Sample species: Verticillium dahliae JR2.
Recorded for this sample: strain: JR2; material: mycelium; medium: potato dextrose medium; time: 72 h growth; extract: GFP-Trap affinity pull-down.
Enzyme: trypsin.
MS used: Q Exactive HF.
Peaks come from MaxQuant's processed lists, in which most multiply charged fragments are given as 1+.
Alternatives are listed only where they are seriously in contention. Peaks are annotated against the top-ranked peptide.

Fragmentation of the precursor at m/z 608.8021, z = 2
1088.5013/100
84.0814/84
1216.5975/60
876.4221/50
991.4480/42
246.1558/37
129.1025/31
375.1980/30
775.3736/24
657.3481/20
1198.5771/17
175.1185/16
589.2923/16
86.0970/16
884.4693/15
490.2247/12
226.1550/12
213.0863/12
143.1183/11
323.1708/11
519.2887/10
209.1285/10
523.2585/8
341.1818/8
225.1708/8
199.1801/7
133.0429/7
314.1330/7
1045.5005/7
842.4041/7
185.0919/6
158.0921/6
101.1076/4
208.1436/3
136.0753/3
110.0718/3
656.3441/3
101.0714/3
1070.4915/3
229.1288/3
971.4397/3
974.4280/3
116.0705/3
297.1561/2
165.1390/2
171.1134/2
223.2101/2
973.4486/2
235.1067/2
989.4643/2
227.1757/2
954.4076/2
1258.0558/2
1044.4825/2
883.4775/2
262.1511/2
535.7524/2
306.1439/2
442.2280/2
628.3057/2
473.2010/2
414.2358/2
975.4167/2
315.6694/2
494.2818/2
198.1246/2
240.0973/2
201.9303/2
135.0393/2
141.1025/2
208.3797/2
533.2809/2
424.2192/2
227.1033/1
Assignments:
y(9) 1088.5013
K-NH3 immonium 84.0814
parent 1216.5975
y(7) 876.4221
y(8) 991.4480
y(2) 246.1558
y(3) 375.1980
y(6) 775.3736
y(1) 175.1185
y(5) 589.2923
y(4) 490.2247
b(2) 226.1550
int. PD 213.0863
b(3)-H2O 323.1708
b(2)-NH3 209.1285
b(3) 341.1818
int. PDT 314.1330
b(7) 842.4041
int. PD-CO 185.0919
y(1)-NH3 158.0921
a(1) 101.1076
b(2)-H2O 208.1436
y(9)-H2O 1070.4915
y(2)-NH3 229.1288
b(8) 971.4397
y(8)-NH3 974.4280
y(9)-H2O++ 535.7524
b(5)-NH3++ 306.1439
b(4) 442.2280
b(5) 628.3057
y(4)-NH3 473.2010
a(4) 414.2358
b(4)-H2O 424.2192
What it could be:
- KPDTWVDEAR - 99%
PTMs: none
Precursor error: +1.0 ppm
Share of listed intensity explained: 73%
Cleavages seen: 9 of 9
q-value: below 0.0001
Residues whose order the peaks leave open: none